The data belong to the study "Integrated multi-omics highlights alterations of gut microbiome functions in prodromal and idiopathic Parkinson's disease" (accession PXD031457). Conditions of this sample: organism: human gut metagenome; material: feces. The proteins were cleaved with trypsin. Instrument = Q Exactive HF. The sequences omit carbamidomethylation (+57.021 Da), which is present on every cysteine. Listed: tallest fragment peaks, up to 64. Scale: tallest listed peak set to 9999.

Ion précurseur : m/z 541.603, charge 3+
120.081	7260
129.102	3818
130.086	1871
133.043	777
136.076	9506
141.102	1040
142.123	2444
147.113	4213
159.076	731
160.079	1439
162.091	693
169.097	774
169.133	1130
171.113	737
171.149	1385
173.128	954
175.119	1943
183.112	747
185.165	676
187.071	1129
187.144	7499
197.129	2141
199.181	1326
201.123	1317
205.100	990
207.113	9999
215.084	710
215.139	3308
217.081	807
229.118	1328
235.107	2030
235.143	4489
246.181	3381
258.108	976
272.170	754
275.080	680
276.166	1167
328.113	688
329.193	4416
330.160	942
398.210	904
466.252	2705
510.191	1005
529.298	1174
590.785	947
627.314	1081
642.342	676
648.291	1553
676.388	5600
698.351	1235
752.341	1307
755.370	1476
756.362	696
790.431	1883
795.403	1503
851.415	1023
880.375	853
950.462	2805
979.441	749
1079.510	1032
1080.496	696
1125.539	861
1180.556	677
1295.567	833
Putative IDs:
1. ITLDTECNPLHGPR	confident, 99%
Measured neutral mass: 1621.787 Da
Ions assigned:
| m/z | ion |
|---|---|
| 187.144 | a2 |
| 676.388 | y6 |
| 329.193 | y3 |
| 215.139 | b2 |
| 950.462 | y8 |
| 466.252 | y4 |
| 197.129 | b2-H2O |
| 175.119 | y1 |
| 790.431 | y7 |
| 648.291 | y11 2+ |
| 755.370 | y13 2+ |
| 1079.510 | y9 |
| 590.785 | y10 2+ |
| 330.160 | internal TLD |
| 1295.567 | y11 |
| 133.043 | immonium C(cam) |
| 272.170 | y2 |
| 1080.496 | y9 isotope |
| 1180.556 | y10 |